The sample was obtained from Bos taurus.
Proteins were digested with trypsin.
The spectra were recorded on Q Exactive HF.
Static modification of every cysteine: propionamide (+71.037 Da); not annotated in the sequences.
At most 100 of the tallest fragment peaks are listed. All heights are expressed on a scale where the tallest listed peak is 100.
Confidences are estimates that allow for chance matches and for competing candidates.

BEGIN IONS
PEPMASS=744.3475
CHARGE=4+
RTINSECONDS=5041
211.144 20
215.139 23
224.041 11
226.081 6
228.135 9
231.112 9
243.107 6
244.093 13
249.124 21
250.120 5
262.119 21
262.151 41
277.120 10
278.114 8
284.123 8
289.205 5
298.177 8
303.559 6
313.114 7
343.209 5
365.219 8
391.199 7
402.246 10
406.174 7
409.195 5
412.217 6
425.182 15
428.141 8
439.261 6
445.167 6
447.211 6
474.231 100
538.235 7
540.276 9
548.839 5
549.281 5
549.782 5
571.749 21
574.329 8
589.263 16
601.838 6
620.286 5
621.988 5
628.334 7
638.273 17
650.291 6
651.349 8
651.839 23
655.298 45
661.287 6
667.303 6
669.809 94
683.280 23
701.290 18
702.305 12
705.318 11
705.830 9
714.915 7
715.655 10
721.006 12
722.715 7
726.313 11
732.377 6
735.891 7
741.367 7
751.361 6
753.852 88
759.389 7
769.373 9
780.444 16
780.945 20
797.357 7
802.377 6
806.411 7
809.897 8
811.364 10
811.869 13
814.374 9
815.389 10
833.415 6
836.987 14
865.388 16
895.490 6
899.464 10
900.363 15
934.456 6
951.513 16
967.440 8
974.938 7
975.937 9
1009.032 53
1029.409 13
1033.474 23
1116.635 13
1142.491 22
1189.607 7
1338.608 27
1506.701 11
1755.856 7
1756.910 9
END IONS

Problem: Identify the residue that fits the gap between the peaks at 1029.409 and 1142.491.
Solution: The distance between the peaks is 113.082, which fits the residue mass of leucine or isoleucine (L/I), 113.084.

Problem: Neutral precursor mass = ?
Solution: 2973.361 Da, which is the difference m/z − 1.00728 multiplied by 4.

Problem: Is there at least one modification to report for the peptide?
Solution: No, nothing to report.

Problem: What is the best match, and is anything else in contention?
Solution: EFFNYLPLSNQDPAPVLECHDPSDR (0.98)

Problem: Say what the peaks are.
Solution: 474.231 [y4], 589.263 [y5], 726.313 [y6], 900.363 [y7], 1029.409 [y8], 1142.491 [y9], 571.749 [y9^2], 1338.608 [y11], 669.809 [y11^2], 705.318 [y12^2], 1506.701 [y13], 753.852 [y13^2], 811.364 [y14^2], 975.937 [y17^2], 721.006 [y19^3], 277.120 [b2], 538.235 [b4], 701.290 [b5], 814.374 [b6], 661.287 [y11-NH3^2], 802.377 [y14-H2O^2], 406.174 [b3-H2O], 683.280 [b5-H2O], 797.357 [b6-NH3], 249.124 [a2], 211.144 [internal LP], 243.107 [internal NQ], 244.093 [internal QD], 250.120 [internal NY-CO], 262.119 [internal FN], 278.114 [internal NY], 284.123 [internal DPA], 298.177 [internal PLS], 365.219 [internal PAPV], 391.199 [internal NYL], 412.217 [internal PLSN], 425.182 [internal FNY], 445.167 [internal SNQD], 540.276 [internal PLSNQ], 811.869 [y14^2 isotope]

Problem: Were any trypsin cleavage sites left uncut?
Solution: Zero missed sites.

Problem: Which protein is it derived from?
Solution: Propionyl-CoA carboxylase beta chain, mitochondrial (PCCB, Q2TBR0), residues 273 to 297.

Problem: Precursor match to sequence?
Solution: The error is +0.2 ppm relative to the theoretical m/z of 744.3474.

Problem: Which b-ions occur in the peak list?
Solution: b2, b4, b5 and b6.